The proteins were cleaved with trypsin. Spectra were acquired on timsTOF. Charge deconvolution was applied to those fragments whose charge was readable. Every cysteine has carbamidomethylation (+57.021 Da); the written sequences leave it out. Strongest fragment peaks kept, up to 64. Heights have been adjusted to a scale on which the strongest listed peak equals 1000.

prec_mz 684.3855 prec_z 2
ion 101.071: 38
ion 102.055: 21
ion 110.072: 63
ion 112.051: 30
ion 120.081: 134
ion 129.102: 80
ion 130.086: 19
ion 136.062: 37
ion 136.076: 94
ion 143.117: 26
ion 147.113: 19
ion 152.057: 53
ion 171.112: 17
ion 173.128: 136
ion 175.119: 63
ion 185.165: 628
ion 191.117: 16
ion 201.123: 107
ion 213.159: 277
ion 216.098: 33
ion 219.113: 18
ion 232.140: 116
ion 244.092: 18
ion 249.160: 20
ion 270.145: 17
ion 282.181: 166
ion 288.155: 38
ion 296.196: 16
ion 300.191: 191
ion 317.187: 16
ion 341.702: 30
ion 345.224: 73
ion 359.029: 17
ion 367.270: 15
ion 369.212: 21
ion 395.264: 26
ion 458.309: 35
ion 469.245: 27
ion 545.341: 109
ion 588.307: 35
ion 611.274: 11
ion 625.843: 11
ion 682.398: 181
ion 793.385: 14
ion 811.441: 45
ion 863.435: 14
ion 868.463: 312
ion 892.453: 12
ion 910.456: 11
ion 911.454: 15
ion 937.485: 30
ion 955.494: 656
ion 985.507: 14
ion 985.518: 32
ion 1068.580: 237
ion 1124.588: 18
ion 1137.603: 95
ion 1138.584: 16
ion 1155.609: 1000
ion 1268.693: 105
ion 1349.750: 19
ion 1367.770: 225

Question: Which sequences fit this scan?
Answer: VISLSGEHSIIGR
How sure: secure
Other possibilities: nothing close

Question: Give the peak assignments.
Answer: 175.12: y1; 232.14: y2; 345.22: y3; 458.31: y4; 545.34: y5; 682.40: y6; 341.70: y6++; 811.44: y7; 868.46: y8; 955.49: y9; 1068.58: y10; 1155.61: y11; 1268.69: y12; 213.16: b2; 300.19: b3; 910.46: b9; 937.49: y9-H2O; 469.25: y9-H2O++; 1137.60: y11-H2O; 1138.58: y11-NH3; 625.84: y12-H2O++; 282.18: b3-H2O; 395.26: b4-H2O; 892.45: b9-H2O; 185.17: a2; 1367.77: parent; 143.12: internal IG-CO; 171.11: internal IG; 173.13: internal IS-CO; 201.12: internal IS; 270.15: internal SLS-H2O; 288.16: internal SLS; 102.06: E immonium; 110.07: H immonium

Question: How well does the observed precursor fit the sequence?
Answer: With a calculated m/z of 684.3857, the error comes to -0.3 ppm.